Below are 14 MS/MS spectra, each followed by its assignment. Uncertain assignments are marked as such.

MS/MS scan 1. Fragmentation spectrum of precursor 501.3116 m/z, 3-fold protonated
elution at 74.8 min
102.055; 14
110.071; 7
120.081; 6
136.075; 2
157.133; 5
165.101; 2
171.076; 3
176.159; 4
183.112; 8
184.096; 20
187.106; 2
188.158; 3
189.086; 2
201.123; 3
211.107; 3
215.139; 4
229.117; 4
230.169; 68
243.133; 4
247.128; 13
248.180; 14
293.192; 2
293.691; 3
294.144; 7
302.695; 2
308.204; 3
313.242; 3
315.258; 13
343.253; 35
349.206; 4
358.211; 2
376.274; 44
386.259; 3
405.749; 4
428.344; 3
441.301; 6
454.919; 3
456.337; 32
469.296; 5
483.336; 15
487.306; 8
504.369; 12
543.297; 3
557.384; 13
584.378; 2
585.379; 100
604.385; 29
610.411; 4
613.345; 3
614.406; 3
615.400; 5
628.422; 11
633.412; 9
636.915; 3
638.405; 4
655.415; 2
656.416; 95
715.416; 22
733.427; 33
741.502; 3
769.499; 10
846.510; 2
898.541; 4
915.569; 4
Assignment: (tmt)-ILEALEVEK(tmt)
Confidence: 75%
Peak assignments: 585.379: b3+; 656.416: b4+; 230.169: intact tag; 376.274: y1+; 343.253: b1+; 733.427: y4+; 456.337: b2+; 604.385: y3+; 715.416: y4-H2O+; 102.055: Imm-E; 557.384: a3+; 315.258: a1+; 628.422: a4+; 769.499: b5+; 487.306: y2-H2O+; 215.139: LE-CO internal; 898.541: b6+; 638.405: b4-H2O+; 243.133: LE internal; 229.117: EV internal; 293.691: y3-H2O++; 741.502: a5+; 201.123: EV-CO internal; 211.107: EV-H2O internal; 428.344: a2+; 846.510: y5+; 302.695: y3++; 358.211: y4-H2O++

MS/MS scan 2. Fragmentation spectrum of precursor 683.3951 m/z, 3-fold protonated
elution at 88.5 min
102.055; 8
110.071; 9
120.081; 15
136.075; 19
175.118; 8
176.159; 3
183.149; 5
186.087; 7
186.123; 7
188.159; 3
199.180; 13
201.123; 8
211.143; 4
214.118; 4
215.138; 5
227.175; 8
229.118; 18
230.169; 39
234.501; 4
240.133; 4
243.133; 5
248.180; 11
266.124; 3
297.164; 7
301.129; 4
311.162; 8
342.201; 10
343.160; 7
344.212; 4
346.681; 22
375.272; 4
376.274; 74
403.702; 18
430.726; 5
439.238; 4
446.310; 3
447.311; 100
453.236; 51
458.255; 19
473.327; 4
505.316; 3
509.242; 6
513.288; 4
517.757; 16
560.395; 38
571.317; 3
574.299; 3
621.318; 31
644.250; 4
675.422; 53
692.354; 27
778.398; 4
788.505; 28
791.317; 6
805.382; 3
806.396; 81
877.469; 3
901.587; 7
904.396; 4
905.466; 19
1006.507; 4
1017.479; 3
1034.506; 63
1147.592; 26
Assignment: (tmt)-NNYANVELIIDIAK(tmt)
Confidence: 50%
Lower-ranked matches: (tmt)-NNYANVELILDIAK(tmt) 50%
These differ only by I and L, which have the same mass.
Peak assignments (best match): 447.311: y2+; 806.396: b5+; 376.274: y1+; 1034.506: b7+; 675.422: y4+; 230.169: intact tag; 560.395: y3+; 621.318: b3+; 788.505: y5+; 692.354: b4+; 1147.592: b8+; 905.466: b6+; 458.255: b2+; 136.075: Imm-Y; 229.118: VE internal; 199.180: LI-CO internal; 342.201: VEL internal; 201.123: VE-CO internal; 227.175: LI internal; 102.055: Imm-E; 186.087: AN internal; 343.160: NVE internal; 901.587: y6+; 186.123: NV-CO internal; 215.138: EL-CO internal; 243.133: EL internal; 344.212: b1+; 778.398: a5+; 1006.507: a7+; 214.118: NV internal; 1017.479: b7-NH3+; 877.469: a6+

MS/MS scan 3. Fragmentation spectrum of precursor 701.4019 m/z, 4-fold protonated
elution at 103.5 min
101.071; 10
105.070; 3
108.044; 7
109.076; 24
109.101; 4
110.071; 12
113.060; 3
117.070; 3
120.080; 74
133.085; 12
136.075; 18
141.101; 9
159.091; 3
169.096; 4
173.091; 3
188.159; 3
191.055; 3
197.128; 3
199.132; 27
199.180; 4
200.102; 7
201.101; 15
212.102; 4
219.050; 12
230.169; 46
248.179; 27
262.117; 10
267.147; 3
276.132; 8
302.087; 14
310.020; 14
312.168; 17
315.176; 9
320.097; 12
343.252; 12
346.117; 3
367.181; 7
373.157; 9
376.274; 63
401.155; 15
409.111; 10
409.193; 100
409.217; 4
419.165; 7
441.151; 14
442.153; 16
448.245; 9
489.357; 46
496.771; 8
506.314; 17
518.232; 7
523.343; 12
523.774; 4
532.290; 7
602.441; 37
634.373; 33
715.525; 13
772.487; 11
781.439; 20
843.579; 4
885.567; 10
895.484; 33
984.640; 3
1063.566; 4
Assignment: (tmt)-LYQFNPAFFQTTVTAQILLK(tmt) via the M+1 peak
Confidence: 95%
Protein's organism: Mus musculus
Residues the ladder does not order: P6-A7, F8-A15
Peak assignments: 120.080: Imm-F; 376.274: y1+; 489.357: y2+; 230.169: intact tag; 602.441: y3+; 895.484: b5+; 634.373: b3+; 781.439: b4+; 136.075: Imm-Y; 506.314: b2+; 715.525: y4+; 343.252: b1+; 101.071: Imm-Q; 843.579: y5+; 1063.566: b7+

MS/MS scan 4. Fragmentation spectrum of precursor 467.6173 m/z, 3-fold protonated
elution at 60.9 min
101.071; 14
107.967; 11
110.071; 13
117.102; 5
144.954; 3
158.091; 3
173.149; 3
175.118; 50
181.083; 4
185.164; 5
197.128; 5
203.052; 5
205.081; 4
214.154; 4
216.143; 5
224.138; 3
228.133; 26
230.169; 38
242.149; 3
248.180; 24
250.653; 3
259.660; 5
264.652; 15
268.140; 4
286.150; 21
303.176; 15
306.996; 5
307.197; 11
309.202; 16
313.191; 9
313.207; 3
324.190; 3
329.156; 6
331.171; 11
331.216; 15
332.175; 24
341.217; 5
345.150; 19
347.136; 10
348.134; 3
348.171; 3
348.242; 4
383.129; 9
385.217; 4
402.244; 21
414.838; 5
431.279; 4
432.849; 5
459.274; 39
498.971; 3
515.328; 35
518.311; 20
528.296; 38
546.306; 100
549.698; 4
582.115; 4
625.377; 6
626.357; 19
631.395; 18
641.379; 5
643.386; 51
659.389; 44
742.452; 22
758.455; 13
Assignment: (tmt)-TQSIVQLVQR
Confidence: 99%
Residues the ladder does not order: none
Peak assignments: 546.306: b3+; 643.386: y5+; 175.118: y1+; 659.389: b4+; 459.274: b2+; 528.296: b3-H2O+; 230.169: intact tag; 515.328: y4+; 228.133: VQ internal; 742.452: y6+; 286.150: y2-NH3+; 402.244: y3+; 518.311: a3+; 626.357: y5-NH3+; 631.395: a4+; 331.216: b1+; 303.176: y2+; 101.071: Imm-Q; 758.455: b5+; 641.379: b4-H2O+; 341.217: IVQ internal; 214.154: QL-CO internal; 431.279: a2+; 385.217: y3-NH3+; 242.149: QL internal; 158.091: y1-NH3+

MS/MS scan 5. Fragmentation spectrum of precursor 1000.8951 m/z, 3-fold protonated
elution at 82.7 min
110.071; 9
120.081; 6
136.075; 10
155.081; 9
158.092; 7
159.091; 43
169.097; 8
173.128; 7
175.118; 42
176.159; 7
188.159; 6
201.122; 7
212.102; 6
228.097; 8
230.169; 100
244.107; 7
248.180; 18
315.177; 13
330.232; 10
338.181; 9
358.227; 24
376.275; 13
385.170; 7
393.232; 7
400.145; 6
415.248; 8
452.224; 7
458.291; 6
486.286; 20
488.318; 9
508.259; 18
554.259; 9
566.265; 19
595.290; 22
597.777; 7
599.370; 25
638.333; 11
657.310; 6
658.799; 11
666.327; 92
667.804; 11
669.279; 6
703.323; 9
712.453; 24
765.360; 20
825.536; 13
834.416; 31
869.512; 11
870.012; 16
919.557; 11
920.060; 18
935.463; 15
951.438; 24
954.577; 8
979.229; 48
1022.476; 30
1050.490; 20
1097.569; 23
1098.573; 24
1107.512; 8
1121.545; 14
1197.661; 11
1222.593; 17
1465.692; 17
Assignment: (tmt)-QGALLLEQDGIIK(tmt)PWM(ox)GGEISLR via the M+2 peak
Confidence: 90%
Lower-ranked matches: (tmt)-QGALLLEQDGIIK(tmt)PW(ox)MGGEISLR via the M+2 peak 10%
Localization is not certain.
Protein's organism: Escherichia coli
Residues the ladder does not order: Q8-D9, G10-K13, P14-E19, I20-L22
Peak assignments (best match): 230.169: intact tag; 159.091: Imm-W; 175.118: y1+; 599.370: b4+; 712.453: b5+; 1098.573: y10-CH4SO+ iso1; 358.227: b1+; 1097.569: y10-CH4SO+; 486.286: b3+; 920.060: b13++ iso1; 825.536: b6+; 919.557: b13++; 1197.661: b9+; 330.232: a1+; 488.318: y4+; 954.577: b7+; 415.248: b2+; 158.092: y1-NH3+; 458.291: a3+

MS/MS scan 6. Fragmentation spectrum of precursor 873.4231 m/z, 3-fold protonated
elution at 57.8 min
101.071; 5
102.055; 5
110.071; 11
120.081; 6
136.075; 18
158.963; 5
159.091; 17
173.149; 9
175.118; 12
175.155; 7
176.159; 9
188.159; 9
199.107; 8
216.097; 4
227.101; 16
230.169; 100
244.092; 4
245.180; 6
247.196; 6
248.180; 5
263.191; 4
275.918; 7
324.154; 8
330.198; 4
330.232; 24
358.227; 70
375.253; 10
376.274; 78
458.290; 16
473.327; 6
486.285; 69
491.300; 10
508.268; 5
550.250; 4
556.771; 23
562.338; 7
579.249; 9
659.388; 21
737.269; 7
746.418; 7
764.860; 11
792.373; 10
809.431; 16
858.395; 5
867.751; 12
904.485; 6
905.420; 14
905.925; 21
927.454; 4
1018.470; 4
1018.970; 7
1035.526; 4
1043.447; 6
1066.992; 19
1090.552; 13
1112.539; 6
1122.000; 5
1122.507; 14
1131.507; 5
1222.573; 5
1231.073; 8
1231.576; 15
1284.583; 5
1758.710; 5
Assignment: (tmt)-QQPPEPEWIGDGEGTSPADK(tmt) plus a sodium ion in place of a proton (+21.982 Da), site not determined
Confidence: 90%
Protein's organism: Mus musculus
Peak assignments: 230.169: intact tag; 376.274: y1+; 358.227: b1+; 486.285: b2+; 330.232: a1+; 556.771: y9++; 659.388: y4+; 905.925: y15++ iso1; 1066.992: y18++; 159.091: Imm-W; 809.431: b5+; 227.101: PE internal; 458.290: a2+; 905.420: y15++; 1122.507: y19-NH3++; 867.751: precursor-NH3+++; 792.373: y13++; 491.300: y2+; 324.154: PPE internal; 199.107: PE-CO internal; 746.418: y5+; 1018.970: y17++ iso1; 562.338: y3+; 1112.539: y9+; 904.485: y7+; 102.055: Imm-E; 1284.583: y11+; 101.071: Imm-Q; 1018.470: y17++; 330.198: y4++; 1035.526: b7+; 550.250: PPEPE internal

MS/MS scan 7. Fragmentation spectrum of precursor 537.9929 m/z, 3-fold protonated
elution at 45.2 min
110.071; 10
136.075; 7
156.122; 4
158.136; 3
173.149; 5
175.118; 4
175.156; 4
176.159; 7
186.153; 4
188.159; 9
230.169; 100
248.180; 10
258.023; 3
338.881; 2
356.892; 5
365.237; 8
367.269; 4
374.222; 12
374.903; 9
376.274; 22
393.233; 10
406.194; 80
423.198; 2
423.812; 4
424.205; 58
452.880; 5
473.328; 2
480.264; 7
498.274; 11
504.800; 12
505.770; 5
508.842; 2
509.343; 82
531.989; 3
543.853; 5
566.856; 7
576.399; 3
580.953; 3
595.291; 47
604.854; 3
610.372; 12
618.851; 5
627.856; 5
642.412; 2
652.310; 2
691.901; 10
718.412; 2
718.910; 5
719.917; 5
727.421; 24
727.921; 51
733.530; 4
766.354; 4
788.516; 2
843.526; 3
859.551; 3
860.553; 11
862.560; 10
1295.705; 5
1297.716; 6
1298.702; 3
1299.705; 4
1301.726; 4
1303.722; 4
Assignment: (tmt)-YSN(deam)GNIK(tmt)K(tmt)
Confidence: 99%
Protein's organism: Mus musculus
Residues the ladder does not order: none
Peak assignments: 230.169: intact tag; 509.343: y5++; 595.291: b3+; 376.274: y1+; 610.372: y7++; 393.233: b1+; 365.237: a1+; 136.075: Imm-Y; 480.264: b2+; 566.856: y6++; 618.851: b7++; 423.812: y3++; 733.530: y2+; 766.354: b5+; 367.269: y2++; 531.989: precursor-H2O+++; 652.310: b4+; 642.412: GNIK(tmt) internal

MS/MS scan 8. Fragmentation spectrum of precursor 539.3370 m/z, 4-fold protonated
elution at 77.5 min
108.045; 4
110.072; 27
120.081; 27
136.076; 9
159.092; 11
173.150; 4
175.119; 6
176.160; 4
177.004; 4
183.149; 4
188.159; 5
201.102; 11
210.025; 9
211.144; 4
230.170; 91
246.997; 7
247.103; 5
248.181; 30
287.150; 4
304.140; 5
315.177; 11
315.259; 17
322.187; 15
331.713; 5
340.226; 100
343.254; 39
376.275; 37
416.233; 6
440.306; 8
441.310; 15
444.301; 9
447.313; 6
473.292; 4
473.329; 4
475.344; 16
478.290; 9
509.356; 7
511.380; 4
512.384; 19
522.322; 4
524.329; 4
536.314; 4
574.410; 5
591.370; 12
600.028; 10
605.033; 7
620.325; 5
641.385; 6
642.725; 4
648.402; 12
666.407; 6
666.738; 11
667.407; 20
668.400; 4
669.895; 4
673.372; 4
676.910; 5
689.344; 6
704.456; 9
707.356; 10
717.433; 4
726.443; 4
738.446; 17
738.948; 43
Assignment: (tmt)-LTFLVAQK(tmt)DFRK(tmt) via the M+1 peak
Confidence: 45%
Lower-ranked matches: (tmt)-LTFLVAQ(deam)K(tmt)DFRK(tmt) 40%
Either deamidation, or the instrument picked a heavier isotope.
Protein's organism: Mus musculus
Peak assignments (best match): 340.226: y3++; 230.170: intact tag; 343.254: b1+; 376.275: y1+; 120.081: Imm-F; 667.407: y7-NH3++; 315.259: a1+; 591.370: b3+; 704.456: b4+; 444.301: b2+; 331.713: y3-NH3++

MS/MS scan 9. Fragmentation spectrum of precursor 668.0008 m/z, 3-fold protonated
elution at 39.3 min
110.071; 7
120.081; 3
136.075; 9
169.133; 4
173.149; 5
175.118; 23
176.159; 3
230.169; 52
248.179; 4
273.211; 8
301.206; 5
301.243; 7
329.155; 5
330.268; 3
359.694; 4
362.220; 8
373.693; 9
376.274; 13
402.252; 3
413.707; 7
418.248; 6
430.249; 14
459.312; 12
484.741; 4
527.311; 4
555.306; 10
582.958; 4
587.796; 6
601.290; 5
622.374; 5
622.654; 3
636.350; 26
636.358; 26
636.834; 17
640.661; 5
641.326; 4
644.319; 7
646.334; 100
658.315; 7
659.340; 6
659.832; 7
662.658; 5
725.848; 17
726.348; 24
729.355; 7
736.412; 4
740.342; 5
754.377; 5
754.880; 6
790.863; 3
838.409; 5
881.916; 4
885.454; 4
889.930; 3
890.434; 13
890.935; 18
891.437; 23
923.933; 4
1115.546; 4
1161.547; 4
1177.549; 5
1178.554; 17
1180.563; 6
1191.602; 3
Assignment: (tmt)-AEC(cam)RPAASENYM(ox)K(tmt) via the M+1 peak
Confidence: 75%
Peak assignments: 646.334: precursor-CH4SO+++; 230.169: intact tag; 430.249: b2+; 376.274: y1+; 459.312: y2-CH4SO+; 373.693: b4++; 136.075: Imm-Y; 273.211: a1+; 413.707: b5-NH3++; 658.315: b10++; 729.355: b4-NH3+; 301.206: b1+; 622.374: y3-CH4SO+; 601.290: b9++; 484.741: b7-NH3++; 736.412: y4-CH4SO+; 402.252: a2+

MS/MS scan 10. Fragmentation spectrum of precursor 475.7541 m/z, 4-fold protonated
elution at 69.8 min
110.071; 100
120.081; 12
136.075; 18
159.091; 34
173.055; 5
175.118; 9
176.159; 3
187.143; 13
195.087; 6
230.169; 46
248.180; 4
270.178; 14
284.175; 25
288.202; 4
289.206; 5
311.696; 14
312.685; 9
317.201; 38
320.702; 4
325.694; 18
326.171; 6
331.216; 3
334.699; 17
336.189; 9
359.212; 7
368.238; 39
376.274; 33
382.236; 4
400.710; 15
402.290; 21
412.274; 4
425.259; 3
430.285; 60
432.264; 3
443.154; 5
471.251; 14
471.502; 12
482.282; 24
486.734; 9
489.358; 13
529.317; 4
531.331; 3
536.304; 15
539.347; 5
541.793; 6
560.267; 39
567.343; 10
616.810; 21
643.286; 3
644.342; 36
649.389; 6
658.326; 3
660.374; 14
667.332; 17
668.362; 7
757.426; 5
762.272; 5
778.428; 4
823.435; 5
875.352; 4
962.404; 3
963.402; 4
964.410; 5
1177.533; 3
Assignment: (tmt)-SLHTLFGDELC(cam)K(tmt), carrying a sodium ion in place of a proton (+21.982 Da) at an undetermined site
Confidence: 90%
Protein's organism: Bos taurus
Peak assignments: 110.071: Imm-H; 430.285: b2+; 230.169: intact tag; 560.267: y7++; 317.201: b1+; 376.274: y1+; 284.175: b3++; 616.810: y8++; 402.290: a2+; 325.694: b4-H2O++; 667.332: y9++; 334.699: b4++; 536.304: y2+; 471.251: precursor-H2O++++; 471.502: precursor-NH3++++; 120.081: Imm-F; 567.343: b3+; 486.734: y6++; 649.389: y3+; 289.206: a1+; 539.347: a3+; 382.236: b5-H2O++; 778.428: y4+; 412.274: b2-H2O+; 658.326: y9-H2O++

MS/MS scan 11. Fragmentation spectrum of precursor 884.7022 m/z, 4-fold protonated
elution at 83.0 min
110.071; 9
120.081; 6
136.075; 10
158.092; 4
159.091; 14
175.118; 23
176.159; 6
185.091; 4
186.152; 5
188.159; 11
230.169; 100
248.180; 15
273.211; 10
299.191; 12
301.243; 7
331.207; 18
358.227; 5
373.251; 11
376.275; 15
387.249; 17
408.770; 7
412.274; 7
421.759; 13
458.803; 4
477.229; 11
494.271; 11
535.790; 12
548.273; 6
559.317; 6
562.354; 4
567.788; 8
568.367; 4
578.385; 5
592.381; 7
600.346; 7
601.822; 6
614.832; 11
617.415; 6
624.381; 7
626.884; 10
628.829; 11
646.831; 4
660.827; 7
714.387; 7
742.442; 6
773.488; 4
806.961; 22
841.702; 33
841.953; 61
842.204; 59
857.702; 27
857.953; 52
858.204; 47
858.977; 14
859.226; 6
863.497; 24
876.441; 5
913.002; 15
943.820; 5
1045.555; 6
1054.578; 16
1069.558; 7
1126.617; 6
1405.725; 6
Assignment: (tmt)-TGERC(cam)LYMWPSVPDEK(tmt)GELLNPAGTVR via the M+2 peak
Confidence: 90%
Residues the ladder does not order: T1-W9, P10-V12, P13-D14, G17-L20, P22-V26
Peak assignments: 230.169: intact tag; 175.118: y1+; 806.961: y13++; 1054.578: y18++; 913.002: y15++; 159.091: Imm-W; 136.075: Imm-Y; 600.346: y6+; 714.387: y7+; 1126.617: y11+; 742.442: y12++; 158.092: y1-NH3+

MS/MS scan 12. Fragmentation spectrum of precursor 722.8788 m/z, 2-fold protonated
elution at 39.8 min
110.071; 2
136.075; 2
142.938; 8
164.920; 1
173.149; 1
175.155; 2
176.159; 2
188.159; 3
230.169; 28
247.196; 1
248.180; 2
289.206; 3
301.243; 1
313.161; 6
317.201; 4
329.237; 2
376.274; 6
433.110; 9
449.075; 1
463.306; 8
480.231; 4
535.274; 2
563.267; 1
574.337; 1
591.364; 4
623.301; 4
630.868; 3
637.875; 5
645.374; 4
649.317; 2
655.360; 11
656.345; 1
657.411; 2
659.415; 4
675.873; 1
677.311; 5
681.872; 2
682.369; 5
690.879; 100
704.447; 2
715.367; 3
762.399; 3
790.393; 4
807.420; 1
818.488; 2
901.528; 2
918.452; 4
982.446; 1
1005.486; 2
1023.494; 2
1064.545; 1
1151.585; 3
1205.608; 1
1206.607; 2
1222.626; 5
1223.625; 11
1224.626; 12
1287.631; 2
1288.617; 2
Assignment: (tmt)-SM(diox)M(ox)NLQSK(tmt)
Confidence: 40%
Peak assignments: 690.879: precursor-CH4SO++; 230.169: intact tag; 463.306: y2+; 376.274: y1+; 677.311: b4-CH4SO+; 591.364: y3+; 317.201: b1+; 480.231: b2+; 918.452: b6-CH4SO+; 790.393: b5-CH4SO+; 289.206: a1+; 818.488: y5+; 704.447: y4+; 901.528: y6-CH4SO+; 1005.486: b7-CH4SO+; 574.337: y3-NH3+; 563.267: b3-CH4SO+; 982.446: b6+

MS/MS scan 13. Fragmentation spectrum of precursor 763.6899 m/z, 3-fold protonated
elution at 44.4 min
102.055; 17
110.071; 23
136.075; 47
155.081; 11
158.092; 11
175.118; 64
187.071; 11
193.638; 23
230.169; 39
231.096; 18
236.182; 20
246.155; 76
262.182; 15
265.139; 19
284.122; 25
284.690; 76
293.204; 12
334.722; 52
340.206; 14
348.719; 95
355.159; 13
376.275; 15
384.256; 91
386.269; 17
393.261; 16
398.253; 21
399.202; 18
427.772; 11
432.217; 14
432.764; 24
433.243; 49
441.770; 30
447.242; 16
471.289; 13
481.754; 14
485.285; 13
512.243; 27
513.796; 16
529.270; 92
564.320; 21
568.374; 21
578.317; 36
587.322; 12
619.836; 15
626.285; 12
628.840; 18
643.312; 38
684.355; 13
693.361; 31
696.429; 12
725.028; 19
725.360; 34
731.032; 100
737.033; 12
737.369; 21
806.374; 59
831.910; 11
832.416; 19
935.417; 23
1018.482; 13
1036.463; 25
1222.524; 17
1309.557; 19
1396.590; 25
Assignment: (tmt)-RIS(ph)QVSSGETEYNPGEAR
Confidence: 99%
Protein's organism: Mus musculus
Residues the ladder does not order: I2-V5, G8-E9, G15-E16
Peak assignments: 731.032: precursor-H3PO4+++; 348.719: b4-H3PO4++; 529.270: y5+; 284.690: b3-H3PO4++; 246.155: y2+; 175.118: y1+; 806.374: y7+; 136.075: Imm-Y; 230.169: intact tag; 643.312: y6+; 578.317: b9-H3PO4++; 693.361: b11-H3PO4++; 441.770: b6-H3PO4++; 512.243: y5-NH3+; 284.122: PGE internal; 1396.590: y13+; 1036.463: y9+; 193.638: b1++; 935.417: y8+; 568.374: b3-H3PO4+; 398.253: b5-H3PO4++; 1309.557: y12+; 832.416: b13-H3PO4++ iso1; 265.139: y5++; 628.840: b10-H3PO4++; 231.096: ET internal; 102.055: Imm-E; 386.269: b1+; 1222.524: y11+; 513.796: b8-H3PO4++; 447.242: b5++; 432.217: y4+; 481.754: b6-H2O++; 485.285: b7-H3PO4++; 355.159: PGEA internal; 626.285: y6-NH3+; 696.429: b4-H3PO4+; 831.910: b13-H3PO4++; 155.081: PG internal; 187.071: GE internal; 158.092: y1-NH3+

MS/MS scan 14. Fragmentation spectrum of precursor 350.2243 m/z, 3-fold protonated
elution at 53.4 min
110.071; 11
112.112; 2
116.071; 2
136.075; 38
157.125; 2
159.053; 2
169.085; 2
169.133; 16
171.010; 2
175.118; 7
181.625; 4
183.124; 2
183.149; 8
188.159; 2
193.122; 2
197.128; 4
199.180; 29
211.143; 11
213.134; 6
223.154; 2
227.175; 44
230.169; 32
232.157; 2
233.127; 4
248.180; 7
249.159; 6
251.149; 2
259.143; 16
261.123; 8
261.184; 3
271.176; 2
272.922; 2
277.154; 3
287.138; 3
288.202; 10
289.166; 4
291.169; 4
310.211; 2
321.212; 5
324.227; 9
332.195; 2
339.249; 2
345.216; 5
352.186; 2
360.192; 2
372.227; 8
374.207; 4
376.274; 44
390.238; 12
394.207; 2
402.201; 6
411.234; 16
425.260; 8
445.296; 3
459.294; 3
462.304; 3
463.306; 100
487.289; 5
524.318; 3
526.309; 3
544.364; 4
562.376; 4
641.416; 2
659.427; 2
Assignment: LLYPVSK(tmt)
Confidence: 95%
Residues the ladder does not order: none
Peak assignments: 463.306: y2+; 227.175: b2+; 376.274: y1+; 136.075: Imm-Y; 230.169: intact tag; 199.180: a2+; 169.133: PV-CO internal; 390.238: b3+; 261.123: YP internal; 372.227: b3-H2O+; 249.159: LY-CO internal; 487.289: b4+; 321.212: y4-H2O++; 374.207: LYP internal; 544.364: y3-H2O+; 562.376: y3+; 197.128: PV internal; 233.127: YP-CO internal; 277.154: LY internal; 459.294: a4+; 445.296: y2-H2O+; 232.157: y2++; 641.416: y4-H2O+; 223.154: y2-H2O++; 360.192: YPV internal; 659.427: y4+

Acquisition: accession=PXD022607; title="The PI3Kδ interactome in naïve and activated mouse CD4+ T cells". This one is from Mus musculus. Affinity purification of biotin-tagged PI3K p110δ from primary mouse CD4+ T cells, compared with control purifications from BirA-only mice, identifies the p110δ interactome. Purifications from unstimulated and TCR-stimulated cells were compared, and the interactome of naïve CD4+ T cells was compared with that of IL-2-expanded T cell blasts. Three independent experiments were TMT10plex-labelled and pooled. Streptavidin pull-down of p110δ-AviTag or control from lysates; in-gel trypsin digestion; TMT10plex labelling; high-pH reversed-phase fractionation; nLC-MS/MS on Q Exactive Plus with HCD. Experimental condition: material: CD4+ T cell blasts; extract: streptavidin affinity purification; mixed: p110δ-AviTag vs control pull-down, unstimulated vs TCR-stimulated. Proteins were proteolysed with trypsin. Fragment spectra were generated by HCD and measured on Q Exactive Plus.